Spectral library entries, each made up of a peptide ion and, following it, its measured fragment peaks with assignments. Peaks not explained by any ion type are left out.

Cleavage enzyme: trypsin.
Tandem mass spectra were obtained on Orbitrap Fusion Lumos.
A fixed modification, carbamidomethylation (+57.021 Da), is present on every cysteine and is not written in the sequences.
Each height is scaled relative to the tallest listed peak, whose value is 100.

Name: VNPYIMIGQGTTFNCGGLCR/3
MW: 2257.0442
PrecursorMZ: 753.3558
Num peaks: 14
214.119 21 b2
335.149 12 y2
374.208 49 PYI internal
505.249 44 y4
562.277 65 y5
722.307 66 y6
819.327 22 y7-NH3
836.349 100 y7
983.418 77 y8
1084.466 61 y9
1185.506 17 y10
1242.530 57 y11
1427.615 45 y13
1540.691 12 y14
Estimated confidence: 99%

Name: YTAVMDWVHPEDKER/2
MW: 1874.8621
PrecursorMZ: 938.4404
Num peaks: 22
175.119 20 y1
237.123 8 a2
247.108 29 b2-H2O
265.119 12 b2
318.145 41 b3-H2O
336.156 11 b3
346.145 8 VMD internal
373.170 8 EDK internal
407.230 9 a4
432.257 30 y3
433.154 8 MDW internal
435.225 7 b4
455.724 8 y7^2
547.283 12 y4
756.357 13 y6-NH3
773.380 100 y6
892.424 9 y7-H2O
893.412 10 y7-NH3
1009.511 33 y8
1195.588 51 y9
1310.617 33 y10
1441.656 43 y11
Estimated confidence: 99%